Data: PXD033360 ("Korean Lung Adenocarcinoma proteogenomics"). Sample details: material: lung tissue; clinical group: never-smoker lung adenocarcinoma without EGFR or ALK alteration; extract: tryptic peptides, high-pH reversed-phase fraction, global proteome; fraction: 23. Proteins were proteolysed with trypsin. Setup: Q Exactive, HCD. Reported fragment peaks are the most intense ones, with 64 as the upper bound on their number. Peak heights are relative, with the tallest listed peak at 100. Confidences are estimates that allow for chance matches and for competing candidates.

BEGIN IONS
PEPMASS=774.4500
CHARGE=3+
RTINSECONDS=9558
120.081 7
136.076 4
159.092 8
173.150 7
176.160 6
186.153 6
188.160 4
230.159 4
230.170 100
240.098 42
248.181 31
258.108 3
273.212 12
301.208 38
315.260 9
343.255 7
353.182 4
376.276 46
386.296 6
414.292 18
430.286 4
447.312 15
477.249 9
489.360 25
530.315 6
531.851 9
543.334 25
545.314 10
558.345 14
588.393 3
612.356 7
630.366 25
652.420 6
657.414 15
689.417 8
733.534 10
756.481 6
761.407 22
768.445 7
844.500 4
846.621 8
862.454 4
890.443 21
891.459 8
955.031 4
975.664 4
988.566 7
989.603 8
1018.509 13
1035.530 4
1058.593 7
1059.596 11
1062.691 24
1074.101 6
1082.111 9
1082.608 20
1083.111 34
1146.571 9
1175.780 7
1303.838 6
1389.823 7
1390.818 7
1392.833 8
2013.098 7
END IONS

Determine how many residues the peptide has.
Length: 14 residues.

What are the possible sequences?
[TMT6plex]-AIESMEQQLSELK[TMT6plex]K[TMT6plex] (confident, 99%)

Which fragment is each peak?
230.170 [intact tag]; 273.212 [a1+]; 301.208 [b1+]; 376.276 [y1+]; 386.296 [a2+]; 414.292 [b2+]; 531.851 [y5++]; 543.334 [b3+]; 588.393 [y6++]; 612.356 [b4-H2O+]; 630.366 [b4+]; 652.420 [y7++]; 733.534 [y2+]; 761.407 [b5+]; 768.445 [precursor-H2O+++]; 846.621 [y3+]; 862.454 [a6+]; 890.443 [b6+]; 975.664 [y4+]; 1018.509 [b7+]; 1062.691 [y5+]; 1146.571 [b8+]; 1175.780 [y6+]; 1303.838 [y7+]

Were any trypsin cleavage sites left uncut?
Missed sites: 1, after K13.

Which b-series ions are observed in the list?
b1, b2, b3, b4, b5, b6, b7 and b8.

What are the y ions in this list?
y1, y2, y3, y4, y5, y6 and y7.

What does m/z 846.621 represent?
m/z 846.621: y3+, the last 3 residues (LKK), charge 1+.